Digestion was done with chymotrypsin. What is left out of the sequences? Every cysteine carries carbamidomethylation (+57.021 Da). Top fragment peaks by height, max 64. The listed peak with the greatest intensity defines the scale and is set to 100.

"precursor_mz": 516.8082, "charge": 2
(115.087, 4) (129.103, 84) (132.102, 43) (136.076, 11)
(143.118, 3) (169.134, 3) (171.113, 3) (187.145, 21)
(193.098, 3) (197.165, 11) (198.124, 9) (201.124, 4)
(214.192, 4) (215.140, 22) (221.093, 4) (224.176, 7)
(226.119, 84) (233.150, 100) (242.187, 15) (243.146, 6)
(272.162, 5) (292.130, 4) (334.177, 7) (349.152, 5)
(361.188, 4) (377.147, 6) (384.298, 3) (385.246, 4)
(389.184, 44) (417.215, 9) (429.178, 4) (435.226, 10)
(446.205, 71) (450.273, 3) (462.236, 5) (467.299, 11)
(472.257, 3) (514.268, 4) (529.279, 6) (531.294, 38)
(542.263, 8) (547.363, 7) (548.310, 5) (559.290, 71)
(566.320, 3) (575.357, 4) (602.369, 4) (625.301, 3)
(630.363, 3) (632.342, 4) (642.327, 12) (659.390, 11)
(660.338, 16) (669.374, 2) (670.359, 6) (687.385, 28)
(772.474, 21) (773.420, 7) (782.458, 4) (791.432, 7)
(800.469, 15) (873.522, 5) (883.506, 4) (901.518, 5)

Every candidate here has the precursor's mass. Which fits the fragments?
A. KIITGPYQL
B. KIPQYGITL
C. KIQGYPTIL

Choice B (KIPQYGITL). Matched b and y ions stand at 4 for A, 10 for B and 5 for C.

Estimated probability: 0.99
Labelled peaks: {"y1": 132.102, "immonium Y": 136.076, "a2": 214.192, "y2-H2O": 215.140, "b2-H2O": 224.176, "y2": 233.150, "b2": 242.187, "internal GIT": 272.162, "internal YGI": 334.177, "internal QYG": 349.152, "y4-H2O": 385.246, "internal PQY": 389.184, "internal YGIT": 435.226, "internal PQYG": 446.205, "b4-NH3": 450.273, "internal QYGI": 462.236, "b4": 467.299, "y5-H2O": 548.310, "internal PQYGI": 559.290, "y5": 566.320, "a5": 602.369, "b5": 630.363, "a6": 659.390, "internal PQYGIT": 660.338, "b6-H2O": 669.374, "b6-NH3": 670.359, "b6": 687.385, "a7": 772.474, "y7-H2O": 773.420, "b7-H2O": 782.458, "y7": 791.432, "b7": 800.469, "a8": 873.522, "b8-H2O": 883.506, "b8": 901.518}